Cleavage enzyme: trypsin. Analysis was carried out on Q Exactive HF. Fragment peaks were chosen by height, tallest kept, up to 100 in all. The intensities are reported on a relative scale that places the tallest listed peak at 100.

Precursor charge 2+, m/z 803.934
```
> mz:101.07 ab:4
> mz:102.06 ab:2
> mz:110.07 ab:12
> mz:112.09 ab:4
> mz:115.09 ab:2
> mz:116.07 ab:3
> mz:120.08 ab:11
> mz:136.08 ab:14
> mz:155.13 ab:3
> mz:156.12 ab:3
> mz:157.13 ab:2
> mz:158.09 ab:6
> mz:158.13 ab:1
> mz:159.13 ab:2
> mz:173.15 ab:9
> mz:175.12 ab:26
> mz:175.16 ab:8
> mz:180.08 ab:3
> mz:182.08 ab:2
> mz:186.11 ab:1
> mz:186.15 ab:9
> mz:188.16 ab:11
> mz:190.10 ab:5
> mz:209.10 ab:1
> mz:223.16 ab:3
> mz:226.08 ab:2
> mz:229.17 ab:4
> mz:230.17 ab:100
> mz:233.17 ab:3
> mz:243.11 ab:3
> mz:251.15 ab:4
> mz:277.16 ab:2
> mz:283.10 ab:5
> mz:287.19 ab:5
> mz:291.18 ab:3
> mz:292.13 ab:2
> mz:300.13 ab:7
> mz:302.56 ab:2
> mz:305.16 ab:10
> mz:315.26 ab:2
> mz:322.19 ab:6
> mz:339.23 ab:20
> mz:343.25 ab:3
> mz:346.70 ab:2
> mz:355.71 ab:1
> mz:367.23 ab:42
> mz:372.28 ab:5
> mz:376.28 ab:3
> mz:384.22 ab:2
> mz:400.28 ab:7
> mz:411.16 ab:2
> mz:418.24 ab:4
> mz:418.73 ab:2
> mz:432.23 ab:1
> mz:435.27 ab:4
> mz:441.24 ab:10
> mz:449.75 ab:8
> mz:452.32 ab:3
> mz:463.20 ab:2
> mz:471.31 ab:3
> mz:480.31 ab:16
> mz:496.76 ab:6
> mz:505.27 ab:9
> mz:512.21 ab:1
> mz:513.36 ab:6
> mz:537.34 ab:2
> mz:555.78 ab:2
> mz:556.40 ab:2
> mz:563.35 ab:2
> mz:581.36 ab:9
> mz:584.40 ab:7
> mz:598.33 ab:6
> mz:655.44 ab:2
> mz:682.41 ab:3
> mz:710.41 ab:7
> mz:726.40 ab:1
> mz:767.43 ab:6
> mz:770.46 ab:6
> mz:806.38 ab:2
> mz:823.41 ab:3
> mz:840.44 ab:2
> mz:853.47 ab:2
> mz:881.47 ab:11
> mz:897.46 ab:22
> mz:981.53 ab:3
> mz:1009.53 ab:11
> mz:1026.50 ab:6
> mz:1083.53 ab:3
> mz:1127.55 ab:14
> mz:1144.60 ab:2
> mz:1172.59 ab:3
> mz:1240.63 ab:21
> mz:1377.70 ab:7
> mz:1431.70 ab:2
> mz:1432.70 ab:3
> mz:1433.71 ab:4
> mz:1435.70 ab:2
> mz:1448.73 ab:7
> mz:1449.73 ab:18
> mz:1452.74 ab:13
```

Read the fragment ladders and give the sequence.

Neutral mass 1605.853 Da (precursor m/z 803.934, 2+).

From a start of water plus a proton (19.018), the y ions read from the C-terminal end:
y1 175.12: +156.10 = R
y2 322.19: +147.07 = F
y3 435.27: +113.08 = L/I
y4 598.33: +163.06 = Y
y5 726.40: +128.07 = Q
y6 840.44: +114.04 = N
y7 897.46: +57.02 = G
y8 1026.50: +129.04 = E
y9 1127.55: +101.05 = T
y10 1240.63: +113.08 = L/I
Delta mass, final y ion to intact peptide (MH+): 366.23 = H with the terminal +229.16

b series, read from the N-terminus, beginning at a proton (1.007):
b1 367.23: +366.22 = H with the terminal +229.16
b2 480.31: +113.08 = L/I
b3 581.36: +101.05 = T
b4 710.41: +129.05 = E
b5 767.43: +57.02 = G
b6 881.47: +114.04 = N
b7 1009.53: +128.06 = Q
b8 1172.59: +163.06 = Y
Whole peptide (MH+, less water) minus the last b ion: 416.26 = residues left unassigned

Calculated mass 1605.847 Da; matched peptide [TMT6plex]-HLTEGNQYLFR. The mass differences alone cannot distinguish L from I.

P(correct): 0.99
Peak labels:
101.07: Imm-Q
102.06: Imm-E
110.07: Imm-H
112.09: Imm-R-NH3
120.08: Imm-F
136.08: Imm-Y
158.09: y1-NH3
175.12: y1
230.17: cleaved tag
243.11: int NQ
277.16: int YL
292.13: int QY
300.13: int GNQ
305.16: y2-NH3
322.19: y2
339.23: a1
367.23: b1
384.22: b5 2+
418.24: y3-NH3
432.23: b6-H2O 2+
435.27: y3
441.24: b6 2+
452.32: a2
463.20: int GNQY
480.31: b2
496.76: b7-NH3 2+
505.27: b7 2+
563.35: b3-H2O
581.36: b3
598.33: y4
682.41: a4
710.41: b4
726.40: y5
767.43: b5
823.41: y6-NH3
840.44: y6
853.47: a6
881.47: b6
897.46: y7
981.53: a7
1009.53: b7
1026.50: y8
1127.55: y9
1144.60: a8
1172.59: b8
1240.63: y10